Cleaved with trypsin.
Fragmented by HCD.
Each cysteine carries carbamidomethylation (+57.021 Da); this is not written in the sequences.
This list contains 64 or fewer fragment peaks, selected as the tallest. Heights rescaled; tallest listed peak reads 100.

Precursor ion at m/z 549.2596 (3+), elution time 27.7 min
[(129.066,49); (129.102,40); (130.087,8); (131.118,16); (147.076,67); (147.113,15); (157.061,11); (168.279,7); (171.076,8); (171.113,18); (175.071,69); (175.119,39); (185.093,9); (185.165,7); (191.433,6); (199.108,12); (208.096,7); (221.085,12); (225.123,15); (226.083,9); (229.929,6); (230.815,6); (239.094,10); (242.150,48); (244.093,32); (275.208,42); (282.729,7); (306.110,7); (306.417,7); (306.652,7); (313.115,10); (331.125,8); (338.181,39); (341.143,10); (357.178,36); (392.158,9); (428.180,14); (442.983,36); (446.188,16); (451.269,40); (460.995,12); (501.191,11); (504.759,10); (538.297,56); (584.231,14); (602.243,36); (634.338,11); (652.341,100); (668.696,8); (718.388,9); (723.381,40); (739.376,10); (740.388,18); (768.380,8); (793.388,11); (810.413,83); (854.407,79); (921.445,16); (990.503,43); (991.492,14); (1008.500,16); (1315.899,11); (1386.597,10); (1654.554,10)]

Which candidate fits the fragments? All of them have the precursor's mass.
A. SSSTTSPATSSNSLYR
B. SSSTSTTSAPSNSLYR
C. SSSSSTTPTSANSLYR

Answer: C, SSSSSTTPTSANSLYR.

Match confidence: 99%
Peaks accounted for:
ion	m/z
y1	175.119
y2	338.181
y3	451.269
y4	538.297
y5	652.341
y6	723.381
y7	810.413
y9	1008.500
y9++	504.759
b2	175.071
y5-H2O	634.338
y7-NH3	793.388
y9-H2O	990.503
y9-NH3	991.492
b2-H2O	157.061
b3-H2O	244.093
b4-H2O	331.125
a2	147.076
int. TP-CO	171.113
int. TP	199.108
int. PTSA	357.178